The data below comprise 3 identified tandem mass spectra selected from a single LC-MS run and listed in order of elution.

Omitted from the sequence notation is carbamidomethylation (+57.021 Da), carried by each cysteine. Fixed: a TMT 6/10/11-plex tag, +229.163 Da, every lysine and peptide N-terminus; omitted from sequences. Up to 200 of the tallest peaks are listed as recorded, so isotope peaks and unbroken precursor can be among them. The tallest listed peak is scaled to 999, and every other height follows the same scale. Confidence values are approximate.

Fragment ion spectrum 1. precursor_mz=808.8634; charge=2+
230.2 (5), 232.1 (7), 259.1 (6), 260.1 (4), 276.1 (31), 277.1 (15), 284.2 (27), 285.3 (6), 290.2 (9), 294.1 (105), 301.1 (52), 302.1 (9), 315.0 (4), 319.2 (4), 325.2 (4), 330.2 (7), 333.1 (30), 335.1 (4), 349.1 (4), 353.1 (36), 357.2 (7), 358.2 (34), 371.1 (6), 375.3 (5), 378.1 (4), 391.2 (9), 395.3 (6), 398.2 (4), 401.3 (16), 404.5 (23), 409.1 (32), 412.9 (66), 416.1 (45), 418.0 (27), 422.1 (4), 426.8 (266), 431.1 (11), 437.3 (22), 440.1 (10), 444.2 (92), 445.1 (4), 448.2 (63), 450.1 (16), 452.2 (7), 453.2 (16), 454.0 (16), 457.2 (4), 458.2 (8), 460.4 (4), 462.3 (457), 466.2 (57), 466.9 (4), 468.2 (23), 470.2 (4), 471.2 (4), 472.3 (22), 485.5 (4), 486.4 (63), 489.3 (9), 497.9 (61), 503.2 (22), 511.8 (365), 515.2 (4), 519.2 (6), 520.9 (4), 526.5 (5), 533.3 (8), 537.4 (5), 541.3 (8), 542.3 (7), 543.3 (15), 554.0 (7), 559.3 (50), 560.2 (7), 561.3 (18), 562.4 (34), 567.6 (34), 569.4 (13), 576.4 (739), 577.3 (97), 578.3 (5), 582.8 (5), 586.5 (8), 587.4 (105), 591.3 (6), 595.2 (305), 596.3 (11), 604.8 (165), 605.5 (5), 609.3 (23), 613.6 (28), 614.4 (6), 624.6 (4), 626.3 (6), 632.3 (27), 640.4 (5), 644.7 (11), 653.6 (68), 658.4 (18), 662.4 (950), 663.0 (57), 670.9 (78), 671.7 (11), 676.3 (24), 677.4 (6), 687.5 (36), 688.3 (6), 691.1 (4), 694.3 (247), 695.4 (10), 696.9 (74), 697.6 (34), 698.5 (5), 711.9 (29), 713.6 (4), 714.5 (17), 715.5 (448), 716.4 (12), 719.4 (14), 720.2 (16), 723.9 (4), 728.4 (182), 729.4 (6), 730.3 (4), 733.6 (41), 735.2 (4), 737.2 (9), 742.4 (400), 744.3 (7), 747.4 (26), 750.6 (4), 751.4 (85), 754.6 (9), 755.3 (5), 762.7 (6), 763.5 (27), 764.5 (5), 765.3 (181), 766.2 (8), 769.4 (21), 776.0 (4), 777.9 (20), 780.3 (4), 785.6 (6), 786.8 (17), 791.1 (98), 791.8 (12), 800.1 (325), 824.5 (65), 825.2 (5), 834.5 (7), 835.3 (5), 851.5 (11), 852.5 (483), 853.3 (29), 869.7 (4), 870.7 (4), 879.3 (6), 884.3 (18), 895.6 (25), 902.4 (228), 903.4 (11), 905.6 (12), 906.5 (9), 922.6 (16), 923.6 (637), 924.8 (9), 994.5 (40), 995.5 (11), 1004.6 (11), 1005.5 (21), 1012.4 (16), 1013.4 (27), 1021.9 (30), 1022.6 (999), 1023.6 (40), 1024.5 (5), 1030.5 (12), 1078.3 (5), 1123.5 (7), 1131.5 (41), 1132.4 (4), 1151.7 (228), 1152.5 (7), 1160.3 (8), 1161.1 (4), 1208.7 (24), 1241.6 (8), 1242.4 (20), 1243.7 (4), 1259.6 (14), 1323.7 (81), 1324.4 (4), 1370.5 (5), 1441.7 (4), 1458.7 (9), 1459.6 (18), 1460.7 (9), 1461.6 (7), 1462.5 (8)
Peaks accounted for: y(2) +CD (294.1); y(3) +D (409.1); y(4) +G (466.2); y(5) +E (595.2); y(6) +V (694.3); y(7) +A (765.3); y(8) +H (902.4); y(10) +TQ (1131.5); b(1) +Q (358.2); b(2) +Q (486.4); b(3) +T (587.4); b(4) +Q (715.5); b(5) +H (852.5); b(6) +A (923.6); b(6)++ (462.3); b(7) +V (1022.6); b(7)++ (511.8); b(8) +E (1151.7); b(8)++ (576.4); b(9) +G (1208.7); b(9)++ (604.8); b(10) +D (1323.7); b(10)++ (662.4); b(11)++ +C (742.4); y(2)-H2O (276.1); y(4)-H2O (448.2); y(6)-H2O (676.3); y(7)-H2O (747.4); y(9)-NH3 (1013.4); y(11)-NH3 (1242.4); b(4)-H2O (697.6); b(7)-NH3 (1005.5); a(4) (687.5); a(5) (824.5); a(6) (895.6); prec-H2O++ (800.1); y(5) isotope (596.3); y(6)-H2O isotope (677.4); y(6) isotope (695.4); b(4) isotope (716.4); y(7) isotope (766.2); y(8) isotope (903.4); b(7) isotope (1023.6); y(10) isotope (1132.4); b(8) isotope (1152.5)
Proposed peptides:
  QQTQHAVEGDCD (firm)

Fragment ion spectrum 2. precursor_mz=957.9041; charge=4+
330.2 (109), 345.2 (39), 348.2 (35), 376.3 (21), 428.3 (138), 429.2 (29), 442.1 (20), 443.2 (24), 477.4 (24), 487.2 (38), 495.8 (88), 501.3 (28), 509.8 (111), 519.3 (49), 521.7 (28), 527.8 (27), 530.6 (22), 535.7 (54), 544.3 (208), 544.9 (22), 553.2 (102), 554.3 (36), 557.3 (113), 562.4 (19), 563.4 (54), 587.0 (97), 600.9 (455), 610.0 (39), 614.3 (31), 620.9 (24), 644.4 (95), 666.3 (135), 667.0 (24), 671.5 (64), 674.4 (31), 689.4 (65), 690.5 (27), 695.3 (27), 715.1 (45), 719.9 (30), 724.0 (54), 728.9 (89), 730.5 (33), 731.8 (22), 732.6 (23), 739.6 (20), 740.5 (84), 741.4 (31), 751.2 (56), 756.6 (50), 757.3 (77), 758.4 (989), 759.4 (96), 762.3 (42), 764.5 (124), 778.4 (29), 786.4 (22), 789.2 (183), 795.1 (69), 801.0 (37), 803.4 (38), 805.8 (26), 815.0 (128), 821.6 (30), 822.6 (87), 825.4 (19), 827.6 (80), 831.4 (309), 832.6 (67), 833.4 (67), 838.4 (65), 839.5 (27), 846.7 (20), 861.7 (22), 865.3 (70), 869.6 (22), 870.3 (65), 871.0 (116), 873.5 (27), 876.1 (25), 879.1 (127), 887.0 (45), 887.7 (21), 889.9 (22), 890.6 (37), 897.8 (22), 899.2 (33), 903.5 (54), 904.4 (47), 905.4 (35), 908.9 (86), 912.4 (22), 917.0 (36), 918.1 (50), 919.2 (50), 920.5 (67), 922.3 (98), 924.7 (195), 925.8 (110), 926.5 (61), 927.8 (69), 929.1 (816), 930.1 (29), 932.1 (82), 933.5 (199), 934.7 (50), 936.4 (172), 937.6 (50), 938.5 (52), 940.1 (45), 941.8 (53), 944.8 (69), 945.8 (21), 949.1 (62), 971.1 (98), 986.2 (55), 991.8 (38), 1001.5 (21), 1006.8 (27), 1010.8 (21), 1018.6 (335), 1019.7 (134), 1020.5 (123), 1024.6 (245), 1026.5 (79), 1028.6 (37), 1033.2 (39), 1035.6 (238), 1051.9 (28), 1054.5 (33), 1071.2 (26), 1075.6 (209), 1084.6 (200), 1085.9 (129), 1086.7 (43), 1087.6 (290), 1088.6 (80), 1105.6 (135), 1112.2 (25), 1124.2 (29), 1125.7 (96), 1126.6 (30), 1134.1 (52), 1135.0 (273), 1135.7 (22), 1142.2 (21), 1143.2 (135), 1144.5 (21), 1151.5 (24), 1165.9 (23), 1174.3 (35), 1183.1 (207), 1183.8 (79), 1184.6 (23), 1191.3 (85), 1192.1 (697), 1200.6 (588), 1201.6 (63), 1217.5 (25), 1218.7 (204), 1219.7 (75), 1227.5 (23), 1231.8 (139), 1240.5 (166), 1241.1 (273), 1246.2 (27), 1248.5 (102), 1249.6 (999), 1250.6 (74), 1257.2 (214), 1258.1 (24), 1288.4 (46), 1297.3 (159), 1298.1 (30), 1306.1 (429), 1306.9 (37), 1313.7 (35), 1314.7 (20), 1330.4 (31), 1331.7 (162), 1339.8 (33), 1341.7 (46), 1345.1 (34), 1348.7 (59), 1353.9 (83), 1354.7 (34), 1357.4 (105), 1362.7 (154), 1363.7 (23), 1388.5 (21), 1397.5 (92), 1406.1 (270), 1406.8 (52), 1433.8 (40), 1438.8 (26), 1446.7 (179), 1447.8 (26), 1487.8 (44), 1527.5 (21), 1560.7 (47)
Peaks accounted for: y(4) (477.4); y(9) (1054.5); y(10) +A (1125.7); y(11) +D (1240.5); y(12) +T (1341.7); y(13)++ +D (728.9); y(14)++ +A (764.5); y(15)++ +T (815.0); y(16)++ +Q (879.1); y(17)++ +D (936.4); y(19)++ +ES(+79.97) (1084.6); y(20)++ +T (1135.0); y(21)++ +N (1192.1); y(22)++ +D (1249.6); y(23)++ +L (1306.1); y(24)++ +L (1362.7); y(24)+++ (908.9); y(25)++ +S (1406.1); b(1) +D (345.2); b(3) +PD (557.3); b(4) +S (644.4); b(5) +N (758.4); b(7) +PY (1018.6); b(8) +S (1105.6); b(9) +L (1218.7); b(10) +L (1331.7); b(11) +D (1446.7); b(12) +N (1560.7); y(18)-H3PO4++ (971.1); y(19)-H3PO4++ (1035.6); y(23)-H3PO4++ (1257.2); y(25)-H3PO4++ (1357.4); b(5)-H2O (740.5); b(8)-H2O (1087.6); b(9)-H2O or y(22)-H3PO4++ (1200.6); prec-H3PO4++++ (933.5); b(5) isotope (759.4); b(7) isotope (1019.7); y(10) isotope (1126.6); b(9) isotope (1219.7); b(11) isotope (1447.8)
Proposed peptides:
  DPDSNPYSLLDNTES(+79.97)DQTADTDASESHHSTNR (good)

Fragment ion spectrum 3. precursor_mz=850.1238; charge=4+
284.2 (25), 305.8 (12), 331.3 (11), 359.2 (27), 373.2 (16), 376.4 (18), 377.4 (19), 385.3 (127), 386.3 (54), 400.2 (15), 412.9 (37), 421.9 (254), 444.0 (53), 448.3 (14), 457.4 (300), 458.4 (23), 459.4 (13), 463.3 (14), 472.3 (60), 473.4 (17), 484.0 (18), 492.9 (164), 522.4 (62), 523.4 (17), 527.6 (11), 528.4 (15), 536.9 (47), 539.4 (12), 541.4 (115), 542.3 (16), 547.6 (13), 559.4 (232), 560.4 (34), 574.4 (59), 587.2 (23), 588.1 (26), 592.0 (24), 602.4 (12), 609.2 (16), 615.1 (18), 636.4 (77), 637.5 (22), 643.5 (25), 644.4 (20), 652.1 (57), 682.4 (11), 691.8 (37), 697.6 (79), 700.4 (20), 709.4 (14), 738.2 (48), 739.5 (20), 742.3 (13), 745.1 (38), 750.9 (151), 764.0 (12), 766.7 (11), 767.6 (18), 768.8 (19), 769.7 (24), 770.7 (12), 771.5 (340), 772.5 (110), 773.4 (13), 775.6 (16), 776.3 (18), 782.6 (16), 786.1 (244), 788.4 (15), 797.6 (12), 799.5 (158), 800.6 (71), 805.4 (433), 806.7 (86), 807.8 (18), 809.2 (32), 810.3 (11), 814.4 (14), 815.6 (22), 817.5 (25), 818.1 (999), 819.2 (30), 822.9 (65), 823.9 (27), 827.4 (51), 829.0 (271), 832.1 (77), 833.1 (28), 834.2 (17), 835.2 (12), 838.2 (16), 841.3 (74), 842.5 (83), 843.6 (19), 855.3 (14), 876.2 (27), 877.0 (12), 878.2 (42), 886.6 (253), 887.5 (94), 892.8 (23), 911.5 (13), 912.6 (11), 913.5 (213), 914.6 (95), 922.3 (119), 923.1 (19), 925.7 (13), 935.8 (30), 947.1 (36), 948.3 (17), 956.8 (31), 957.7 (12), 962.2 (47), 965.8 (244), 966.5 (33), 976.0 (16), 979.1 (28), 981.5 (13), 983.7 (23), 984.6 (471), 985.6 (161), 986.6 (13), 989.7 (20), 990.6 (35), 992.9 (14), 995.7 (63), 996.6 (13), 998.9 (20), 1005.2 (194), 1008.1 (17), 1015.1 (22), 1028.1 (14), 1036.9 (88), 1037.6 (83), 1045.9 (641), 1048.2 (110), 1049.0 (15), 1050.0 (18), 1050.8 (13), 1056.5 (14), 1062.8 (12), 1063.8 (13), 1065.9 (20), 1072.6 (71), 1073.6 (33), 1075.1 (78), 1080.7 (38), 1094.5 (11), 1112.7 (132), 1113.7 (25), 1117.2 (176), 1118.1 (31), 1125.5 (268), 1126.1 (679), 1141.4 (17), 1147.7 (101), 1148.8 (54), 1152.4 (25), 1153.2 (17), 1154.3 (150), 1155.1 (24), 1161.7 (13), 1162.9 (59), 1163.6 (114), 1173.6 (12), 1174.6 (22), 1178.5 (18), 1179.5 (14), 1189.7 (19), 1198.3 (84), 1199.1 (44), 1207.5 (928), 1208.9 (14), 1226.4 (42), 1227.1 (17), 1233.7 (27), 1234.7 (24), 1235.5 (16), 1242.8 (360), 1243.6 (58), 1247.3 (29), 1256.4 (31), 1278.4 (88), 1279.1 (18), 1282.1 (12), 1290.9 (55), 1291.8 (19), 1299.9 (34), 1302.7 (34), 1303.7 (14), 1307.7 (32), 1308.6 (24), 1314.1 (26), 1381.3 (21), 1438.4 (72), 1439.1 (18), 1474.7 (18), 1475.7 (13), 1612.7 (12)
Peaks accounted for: y(3) +PIR (385.3); y(4) +H (522.4); y(5) +N (636.4); y(6) +Y (799.5); y(8) +WS (1072.6); y(10) +ET (1302.7); y(13)++ +HGD (806.7); y(15)++ +AC (922.3); y(16)++ +S (965.8); y(17)++ +C (1045.9); y(18)++ +C (1125.5); y(18)+++ (750.9); y(19)++ +Y (1207.5); y(19)+++ (805.4); y(20)++ +A (1242.8); y(20)+++ (829.0); y(21)++ +A (1278.4); b(1) +E (359.2); b(2) +L (472.3); b(3) +S (559.4); b(5) +PD (771.5); b(6) +A (842.5); b(6)++ (421.9); b(7) +A (913.5); b(7)++ (457.4); b(8) +A (984.6); b(8)++ (492.9); b(9) +Y (1147.7); b(10) +C (1307.7); b(16)++ (990.6); b(17)++ +D (1048.2); b(18)++ +E (1112.7); b(24)+++ (1005.2); b(3)-H2O (541.4); y(7) or y(14)++ (886.6); b(2) isotope (473.4); y(4) isotope (523.4); b(3)-H2O isotope (542.3); b(3) isotope (560.4); y(5) isotope (637.5); b(5) isotope (772.5); y(6) isotope (800.6); b(6) isotope (843.6); b(7) isotope (914.6); b(8) isotope (985.6); y(8) isotope (1073.6); b(9) isotope (1148.8); y(10) isotope (1303.7); b(10) isotope (1308.6)
Proposed peptides:
  ELSPDAAAYCCSACHGDETWSYNHPIR via the M+1 peak (good)

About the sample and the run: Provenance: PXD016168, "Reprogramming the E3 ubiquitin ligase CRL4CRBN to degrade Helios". Species sampled: Homo sapiens. Conditions of this sample: run type: fraction series; strain: Jurkat; material: cells; health: T-cell acute lymphoblastic leukemia cell line; time: 4 hours; tmt channels: vehicle (DMSO) x3, ALV1 1 µM, ALV2 1 µM; fraction: 15. The protein sample was treated with trypsin for digestion. Measured on Orbitrap Fusion Lumos (CID). Fragment tolerance: 0.5 m/z.